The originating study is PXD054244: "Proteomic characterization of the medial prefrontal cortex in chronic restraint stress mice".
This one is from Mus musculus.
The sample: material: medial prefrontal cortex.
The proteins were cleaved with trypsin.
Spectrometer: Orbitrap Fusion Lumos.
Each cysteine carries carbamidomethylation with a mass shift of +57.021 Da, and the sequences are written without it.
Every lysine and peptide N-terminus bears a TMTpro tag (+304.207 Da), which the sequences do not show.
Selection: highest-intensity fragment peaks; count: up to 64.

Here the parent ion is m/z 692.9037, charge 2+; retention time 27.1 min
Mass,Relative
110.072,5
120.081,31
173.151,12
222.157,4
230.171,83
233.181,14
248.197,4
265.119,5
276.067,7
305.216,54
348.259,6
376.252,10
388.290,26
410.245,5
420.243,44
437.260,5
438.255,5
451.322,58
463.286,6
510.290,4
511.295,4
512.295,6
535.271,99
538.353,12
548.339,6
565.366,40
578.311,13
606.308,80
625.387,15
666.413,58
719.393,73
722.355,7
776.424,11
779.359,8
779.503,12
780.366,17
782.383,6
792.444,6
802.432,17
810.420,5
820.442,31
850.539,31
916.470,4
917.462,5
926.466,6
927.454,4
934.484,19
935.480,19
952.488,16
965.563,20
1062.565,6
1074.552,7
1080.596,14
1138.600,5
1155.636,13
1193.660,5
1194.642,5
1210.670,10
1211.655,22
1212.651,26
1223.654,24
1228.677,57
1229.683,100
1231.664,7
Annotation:
whole tag 305.216
b1 420.243
y1 451.322
b2 535.271
y2-NH3 548.339
y2 565.366
a3 578.311
b3 606.308
y3 666.413
b4 719.393
y4 779.503
a5 792.444
b5-H2O 802.432
b5 820.442
y5 850.539
b6-H2O 916.470
b6-NH3 917.462
b6 934.484
b6 iso1 935.480
y6 965.563
Rank 1: DDALTNK, secure
Mods: only the fixed ones; Chemical formula: C47[13C]14H103N11[15N]4O20; Share of listed intensity explained: 52%; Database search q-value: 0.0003; Protein: Centrosomal protein of 170 kDa protein B (Cep170b, Q80U49); Residues: 1400-1406; Organism: Mus musculus; Order not shown by the fragments: none